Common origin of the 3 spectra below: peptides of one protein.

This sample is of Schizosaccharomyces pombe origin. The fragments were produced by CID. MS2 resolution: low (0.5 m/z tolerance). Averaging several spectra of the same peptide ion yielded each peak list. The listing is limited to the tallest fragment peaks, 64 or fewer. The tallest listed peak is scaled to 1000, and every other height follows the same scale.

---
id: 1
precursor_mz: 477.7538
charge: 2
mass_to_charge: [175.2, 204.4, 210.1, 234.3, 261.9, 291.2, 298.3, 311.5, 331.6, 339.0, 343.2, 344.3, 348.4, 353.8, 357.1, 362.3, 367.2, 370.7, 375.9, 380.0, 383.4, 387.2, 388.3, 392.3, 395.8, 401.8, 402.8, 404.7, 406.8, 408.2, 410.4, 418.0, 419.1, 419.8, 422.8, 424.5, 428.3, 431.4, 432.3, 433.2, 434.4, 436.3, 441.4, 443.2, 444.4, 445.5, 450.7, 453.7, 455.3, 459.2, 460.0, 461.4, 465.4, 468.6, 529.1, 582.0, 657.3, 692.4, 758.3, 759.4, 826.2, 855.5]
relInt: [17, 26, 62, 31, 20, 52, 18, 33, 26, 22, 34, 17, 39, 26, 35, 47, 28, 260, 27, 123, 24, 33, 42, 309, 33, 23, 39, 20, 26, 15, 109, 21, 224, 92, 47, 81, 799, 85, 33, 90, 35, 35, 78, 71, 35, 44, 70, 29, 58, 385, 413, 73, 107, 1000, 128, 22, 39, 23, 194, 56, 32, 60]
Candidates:
1. VPTQHTGSK, 0.99
Fragment annotation:
| m/z | ion |
|---|---|
| 234.3 | y2 |
| 291.2 | y3 |
| 298.3 | b3 |
| 370.7 | y7-H2O²⁺ |
| 380.0 | y7²⁺ |
| 392.3 | y4 |
| 408.2 | b4-H2O |
| 428.3 | y8²⁺ |
| 468.6 | p-H2O²⁺ |
| 529.1 | y5 |
| 657.3 | y6 |
| 758.3 | y7 |
| 759.4 | y7+i |
| 855.5 | y8 |

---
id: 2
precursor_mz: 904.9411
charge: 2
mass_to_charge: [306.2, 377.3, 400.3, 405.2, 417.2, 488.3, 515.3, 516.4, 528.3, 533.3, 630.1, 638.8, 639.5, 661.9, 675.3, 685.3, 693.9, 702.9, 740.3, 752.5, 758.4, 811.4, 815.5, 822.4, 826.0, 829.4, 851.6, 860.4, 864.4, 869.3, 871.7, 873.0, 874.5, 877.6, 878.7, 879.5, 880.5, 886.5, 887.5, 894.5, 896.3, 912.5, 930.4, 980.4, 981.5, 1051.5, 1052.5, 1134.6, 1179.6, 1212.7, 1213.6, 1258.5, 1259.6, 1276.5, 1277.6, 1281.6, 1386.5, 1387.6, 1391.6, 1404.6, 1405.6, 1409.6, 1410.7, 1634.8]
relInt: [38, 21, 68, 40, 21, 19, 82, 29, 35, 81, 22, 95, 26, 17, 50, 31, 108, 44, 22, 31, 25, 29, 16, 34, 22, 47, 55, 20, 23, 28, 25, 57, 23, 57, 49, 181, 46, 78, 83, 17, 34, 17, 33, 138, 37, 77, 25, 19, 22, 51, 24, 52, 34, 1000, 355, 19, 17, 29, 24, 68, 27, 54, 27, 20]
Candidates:
1. TGFVQPQATGFM[Oxidation]QPQR, 0.99
Fragment annotation:
| m/z | ion |
|---|---|
| 306.2 | b3 |
| 377.3 | a4 |
| 400.3 | y3 |
| 405.2 | b4 |
| 515.3 | b5-H2O |
| 516.4 | b5-H2O+i |
| 528.3 | y4 |
| 533.3 | b5 |
| 638.8 | y11²⁺ |
| 675.3 | y5 |
| 693.9 | y12-H2O²⁺ |
| 702.9 | y12²⁺ |
| 740.3 | b7-H2O |
| 752.5 | y13²⁺ |
| 758.4 | b7 |
| 811.4 | b8-H2O |
| 822.4 | y6 |
| 826.0 | y14²⁺ |
| 829.4 | b8 |
| 879.5 | y7 |
| 880.5 | y7+i |
| 912.5 | b9-H2O |
| 930.4 | b9 |
| 980.4 | y8 |
| 981.5 | y8+i |
| 1051.5 | y9 |
| 1052.5 | y9+i |
| 1134.6 | b11 |
| 1179.6 | y10 |
| 1258.5 | y11-H2O |
| 1276.5 | y11 |
| 1277.6 | y11+i |
| 1281.6 | b12 |
| 1387.6 | y12-NH3 |
| 1391.6 | b13-H2O |
| 1404.6 | y12 |
| 1405.6 | y12+i |
| 1409.6 | b13 |
| 1410.7 | b13+i |
| 1634.8 | b15 |

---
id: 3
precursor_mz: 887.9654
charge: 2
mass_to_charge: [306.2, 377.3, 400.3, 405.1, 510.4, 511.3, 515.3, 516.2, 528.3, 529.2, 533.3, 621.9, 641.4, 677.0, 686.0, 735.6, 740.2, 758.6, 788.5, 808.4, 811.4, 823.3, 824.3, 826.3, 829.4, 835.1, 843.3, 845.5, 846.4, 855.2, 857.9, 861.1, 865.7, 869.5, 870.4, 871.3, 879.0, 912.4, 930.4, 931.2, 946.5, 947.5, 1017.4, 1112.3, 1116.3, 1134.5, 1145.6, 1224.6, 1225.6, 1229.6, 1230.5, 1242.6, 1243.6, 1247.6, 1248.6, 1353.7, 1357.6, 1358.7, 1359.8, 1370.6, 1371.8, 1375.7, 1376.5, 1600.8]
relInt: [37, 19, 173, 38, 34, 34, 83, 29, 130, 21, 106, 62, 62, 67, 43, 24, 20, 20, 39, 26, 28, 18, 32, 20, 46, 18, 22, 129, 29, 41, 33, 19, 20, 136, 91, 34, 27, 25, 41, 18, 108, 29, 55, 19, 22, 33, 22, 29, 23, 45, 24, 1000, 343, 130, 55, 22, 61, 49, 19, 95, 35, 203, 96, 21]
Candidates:
1. TGFVQPQATGFIQPQR, 0.99
Fragment annotation:
| m/z | ion |
|---|---|
| 306.2 | b3 |
| 400.3 | y3 |
| 405.1 | b4 |
| 511.3 | y4-NH3 |
| 515.3 | b5-H2O |
| 528.3 | y4 |
| 529.2 | y4+i |
| 533.3 | b5 |
| 621.9 | y11²⁺ |
| 641.4 | y5 |
| 686.0 | y12²⁺ |
| 735.6 | y13²⁺ |
| 788.5 | y6 |
| 811.4 | b8-H2O |
| 829.4 | b8 |
| 845.5 | y7 |
| 846.4 | y7+i |
| 879.0 | p-H2O²⁺ |
| 912.4 | b9-H2O |
| 930.4 | b9 |
| 946.5 | y8 |
| 947.5 | y8+i |
| 1017.4 | y9 |
| 1134.5 | b11 |
| 1145.6 | y10 |
| 1224.6 | y11-H2O |
| 1229.6 | b12-H2O |
| 1230.5 | b12-H2O+i |
| 1242.6 | y11 |
| 1243.6 | y11+i |
| 1247.6 | b12 |
| 1248.6 | b12+i |
| 1353.7 | y12-NH3 |
| 1357.6 | b13-H2O |
| 1370.6 | y12 |
| 1375.7 | b13 |
| 1376.5 | b13+i |
| 1600.8 | b15 |

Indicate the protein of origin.
Epsin-1 (ent1, O74423).

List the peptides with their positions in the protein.
TGFVQPQATGFMQPQR (342-357), TGFVQPQATGFIQPQR (422-437), VPTQHTGSK (618-626).

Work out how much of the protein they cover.
They cover 41 of 702 residues (6%).